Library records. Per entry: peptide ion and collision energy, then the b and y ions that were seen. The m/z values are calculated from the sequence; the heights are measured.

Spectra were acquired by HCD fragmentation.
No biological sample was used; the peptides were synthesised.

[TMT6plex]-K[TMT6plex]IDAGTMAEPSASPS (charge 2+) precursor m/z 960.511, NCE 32
203.1026 75 y2
290.1347 20 y3
361.1718 1 y4
545.2566 28 y6
587.4281 16 b1
588.3466 27 b7^2+
623.8651 38 b8^2+
688.3864 100 b9^2+
700.5121 7 b2
736.9128 11 b10^2+
780.4288 17 b11^2+
815.5391 28 b3
815.9474 7 b12^2+
859.4634 10 b13^2+
886.5762 6 b4
943.5977 4 b5
1044.6454 8 b6
1175.6858 13 b7
1246.7230 17 b8
1375.7655 38 b9
1559.8503 1 b11
1630.8875 2 b12
1717.9194 1 b13

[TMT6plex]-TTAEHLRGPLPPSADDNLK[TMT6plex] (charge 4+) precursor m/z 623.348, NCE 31
365.8751 1 b8^3+
376.2757 55 y1
385.2057 4 b5^2+
435.9207 12 b10^3+
441.7478 1 b6^2+
468.2717 9 b11^3+
489.3598 17 y2
519.7983 3 b7^2+
529.6332 4 b13^3+
548.3090 3 b8^2+
553.3123 3 b14^3+
591.6546 4 b15^3+
593.3193 7 y9^2+
596.8354 6 b9^2+
620.3494 3 y15^3+
629.9969 9 b16^3+
632.3453 4 b4
653.3774 100 b10^2+
663.3636 3 y16^3+
668.0112 6 b17^3+
701.9039 6 b11^2+
705.7059 4 b18^3+
718.4297 6 y4
793.9462 12 b13^2+
829.4648 10 b14^2+
833.4566 7 y5
886.9783 9 b15^2+
904.4937 3 y6
944.4918 12 b16^2+
991.5258 3 y7
1001.5132 10 b17^2+
1088.5785 4 y8

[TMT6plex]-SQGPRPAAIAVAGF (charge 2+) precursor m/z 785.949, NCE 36
166.0863 14 y1
223.1077 15 y2
294.1448 6 y3
317.2022 5 b1
393.2133 1 y4
445.2608 5 b2
462.2667 2 b7^2+
497.7852 7 b8^2+
502.2823 2 b3
554.3273 26 b9^2+
589.8458 100 b10^2+
639.3800 69 b11^2+
674.8986 41 b12^2+
703.4093 22 b13^2+
719.4086 1 y8
755.4362 4 b5
852.4889 1 b6
994.5632 3 b8
1107.6472 4 b9
1126.6367 3 y12
1178.6843 9 b10
1254.6953 1 y13
1277.7527 4 b11
1348.7898 1 b12

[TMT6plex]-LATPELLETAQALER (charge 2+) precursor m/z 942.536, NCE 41
175.1190 48 y1
304.1616 5 y2
343.2543 93 b1
414.2914 100 b2
417.2456 6 y3
488.2827 12 y4
515.3391 58 b3
616.3413 5 y5
687.3784 10 y6
741.4344 37 b5
771.4121 3 y14^2+
788.4261 30 y7
854.5185 38 b6
917.4687 14 y8
967.6025 16 b7
1030.5527 13 y9
1096.6451 11 b8
1143.6368 20 y10
1197.6929 3 b9
1268.7300 2 b10
1272.6794 5 y11
1369.7322 58 y12
1396.7885 1 b11
1470.7799 11 y13
1541.8170 21 y14
1709.9523 4 b14

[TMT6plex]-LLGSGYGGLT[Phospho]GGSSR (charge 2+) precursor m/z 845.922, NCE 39
175.1190 32 y1
262.1510 10 y2
343.2543 100 b1
349.1830 5 y3
406.2045 5 y4
456.3383 39 b2
463.2259 42 y5
513.3598 19 b3
600.3918 17 b4
657.4133 19 b5
820.4766 14 b6
877.4981 12 b7
934.5195 23 b8
1047.6036 7 b9

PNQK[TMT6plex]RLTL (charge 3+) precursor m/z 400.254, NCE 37
132.1019 8 y1
212.1030 11 b2
233.1496 8 y2
349.2133 3 b4^2+
427.2639 12 b5^2+
430.3000 6 y5^2+
494.3293 26 y6^2+
502.3347 6 y4
534.3298 9 b7^2+
551.3507 100 y7^2+
697.4194 2 b4

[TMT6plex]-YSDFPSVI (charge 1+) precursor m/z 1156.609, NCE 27
393.2336 15 b1
415.2551 6 y4
480.2656 10 b2
562.3235 3 y5
595.2925 100 b3
742.3609 87 b4
839.4137 8 b5
926.4457 17 b6
1025.5142 36 b7

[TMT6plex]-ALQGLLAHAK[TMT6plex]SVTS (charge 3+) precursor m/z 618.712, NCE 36
207.0975 5 y2
301.2073 10 b1
414.2914 12 b2
479.7796 54 y7^2+
515.2982 11 y8^2+
517.3214 100 b8^2+
542.3500 15 b3
552.8400 23 b9^2+
571.8402 4 y9^2+
599.3714 78 b4
712.4555 79 b5
731.4689 2 b10^2+
750.4559 31 y5
774.9849 1 b11^2+
777.4643 2 y13^2+
821.4930 50 y6
824.5192 3 b12^2+
825.5396 39 b6
896.5767 56 b7
958.5519 23 y7
1029.5890 13 y8
1033.6356 1 b8
1142.6731 3 y9
1312.7786 1 y11

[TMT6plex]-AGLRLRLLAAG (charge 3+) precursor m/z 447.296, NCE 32
147.0764 100 y2
218.1135 12 y3
314.2106 44 b4^2+
358.2288 19 b2
448.8032 25 b6^2+
471.3128 19 b3
520.3404 19 y10^2+
561.8873 38 b8^2+
597.4058 50 b9^2+
600.3828 6 y6
713.4669 56 y7

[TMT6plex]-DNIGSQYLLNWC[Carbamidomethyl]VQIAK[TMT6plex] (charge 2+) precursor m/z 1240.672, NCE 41
345.1971 84 b1
376.2757 50 y1
447.3128 43 y2
459.2401 100 b2
560.3969 16 y3
572.3242 37 b3
629.3456 38 b4
716.3776 38 b5
787.5239 6 y5
844.4362 81 b6
947.5546 6 y6
1007.4995 56 b7
1120.5836 31 b8
1133.6339 2 y7
1233.6677 8 b9
1347.7106 8 b10

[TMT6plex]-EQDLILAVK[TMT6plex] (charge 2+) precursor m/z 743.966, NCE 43
359.2128 32 b1
376.2757 49 y1
475.3441 24 y2
487.2714 12 b2
546.3813 27 y3
602.2983 100 b3
659.4653 23 y4
715.3824 50 b4
772.5494 8 y5
828.4664 35 b5
885.6335 7 y6
941.5505 19 b6
1000.6604 2 y7
1012.5876 14 b7
1111.6560 4 b8
1128.7190 2 y8

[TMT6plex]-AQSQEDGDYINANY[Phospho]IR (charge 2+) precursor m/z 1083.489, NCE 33
175.1190 47 y1
288.2030 8 y2
301.2073 49 b1
429.2659 53 b2
516.2979 22 b3
531.2327 9 y3
644.3565 24 b4
645.2756 11 y4
716.3127 26 y5
773.3991 26 b5
830.3557 33 y6
888.4260 100 b6
943.4397 14 y7
945.4475 5 b7
1060.4745 78 b8
1106.5031 70 y8
1221.5300 6 y9
1223.5377 22 b9
1278.5514 61 y10
1336.6218 20 b10
1393.5784 10 y11
1450.6648 15 b11
1521.7019 6 b12
1522.6210 6 y12
1737.7115 9 y14
1991.8585 4 b15

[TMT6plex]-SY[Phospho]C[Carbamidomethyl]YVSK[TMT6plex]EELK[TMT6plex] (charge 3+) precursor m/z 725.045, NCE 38
317.2022 32 b1
376.2757 100 y1
489.3598 53 y2
552.8551 21 y5^2+
560.2319 9 b2
596.3711 78 y6^2+
618.4024 40 y3
645.9053 29 y7^2+
713.8458 15 b7^2+
720.2626 20 b3
727.4370 19 y8^2+
747.4450 40 y4
778.3671 22 b8^2+
807.4523 15 y9^2+
842.8884 37 b9^2+
883.3259 25 b4
899.4304 20 b10^2+
928.9671 13 y10^2+
982.3943 28 b5
1069.4263 5 b6
1191.7349 13 y6